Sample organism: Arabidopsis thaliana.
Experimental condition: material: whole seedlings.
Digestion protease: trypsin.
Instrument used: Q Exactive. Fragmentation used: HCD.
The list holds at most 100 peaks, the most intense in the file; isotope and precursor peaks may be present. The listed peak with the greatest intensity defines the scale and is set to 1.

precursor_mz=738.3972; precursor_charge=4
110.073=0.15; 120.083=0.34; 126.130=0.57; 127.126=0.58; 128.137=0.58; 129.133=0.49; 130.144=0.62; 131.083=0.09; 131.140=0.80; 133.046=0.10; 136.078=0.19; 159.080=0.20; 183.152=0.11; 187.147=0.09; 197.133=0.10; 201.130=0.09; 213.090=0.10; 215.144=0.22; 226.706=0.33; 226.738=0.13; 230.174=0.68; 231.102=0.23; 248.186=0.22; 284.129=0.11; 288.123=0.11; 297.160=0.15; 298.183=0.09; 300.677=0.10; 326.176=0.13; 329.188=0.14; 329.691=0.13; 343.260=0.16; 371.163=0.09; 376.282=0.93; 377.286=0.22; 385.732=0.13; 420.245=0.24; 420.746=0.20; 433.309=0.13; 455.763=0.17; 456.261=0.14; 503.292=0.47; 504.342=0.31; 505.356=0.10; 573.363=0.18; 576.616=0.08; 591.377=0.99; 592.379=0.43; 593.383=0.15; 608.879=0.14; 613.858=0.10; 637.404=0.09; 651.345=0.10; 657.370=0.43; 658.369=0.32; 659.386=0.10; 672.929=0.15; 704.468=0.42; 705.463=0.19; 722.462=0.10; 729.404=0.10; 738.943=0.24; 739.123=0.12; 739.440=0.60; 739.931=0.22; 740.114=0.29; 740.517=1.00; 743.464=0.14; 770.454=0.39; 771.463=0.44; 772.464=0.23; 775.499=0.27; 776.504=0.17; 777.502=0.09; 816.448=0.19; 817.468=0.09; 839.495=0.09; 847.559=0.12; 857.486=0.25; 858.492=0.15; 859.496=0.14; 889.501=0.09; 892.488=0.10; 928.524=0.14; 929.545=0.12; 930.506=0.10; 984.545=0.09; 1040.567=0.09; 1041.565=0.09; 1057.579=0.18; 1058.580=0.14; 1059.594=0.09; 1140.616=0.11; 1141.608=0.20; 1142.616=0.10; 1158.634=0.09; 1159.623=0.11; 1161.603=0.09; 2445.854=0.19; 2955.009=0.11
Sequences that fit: {"(+229.16)-LC(+57.02)PGISAETITELTDC(+57.02)NAALSQK(+229.16)": "secure"}
Modifications: a TMT 6/10/11-plex tag on the N-terminus, carbamidomethylation on C2, carbamidomethylation on C16 and a TMT 6/10/11-plex tag on K23
Monoisotopic mass: 2949.5193 Da
Intensity explained: 53%
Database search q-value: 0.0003
Source protein: Pre-mRNA-processing factor 19 (AXX17_At2g29790, A0A178VVW7)
Residues: 168-190
Precursor neutral mass: 2949.560 Da
Residues the ladder does not order: P3-G4, I10-A18
Matched peaks: {"591.377": "y3", "376.282": "y1", "131.140": "tag reporter", "230.174": "whole tag", "130.144": "tag reporter", "128.137": "tag reporter", "127.126": "tag reporter", "126.130": "tag reporter", "129.133": "tag reporter", "503.292": "b2", "592.379": "y3 iso1", "657.370": "b4", "704.468": "y4", "770.454": "b5", "658.369": "b4 iso1", "504.342": "y2", "775.499": "y5", "857.486": "b6", "377.286": "y1 iso1", "705.463": "y4 iso1", "573.363": "y3-H2O", "1057.579": "b8", "776.504": "y5 iso1", "343.260": "b1", "858.492": "b6 iso1", "593.383": "y3 iso2", "1058.580": "b8 iso1", "928.524": "b7", "329.188": "LSQ internal", "859.496": "b6 iso2", "1159.623": "b9 iso1", "288.123": "SAE internal", "1140.616": "b9-H2O", "133.046": "C(cam) immonium", "1158.634": "b9", "777.502": "y5 iso2", "1059.594": "b8 iso2"}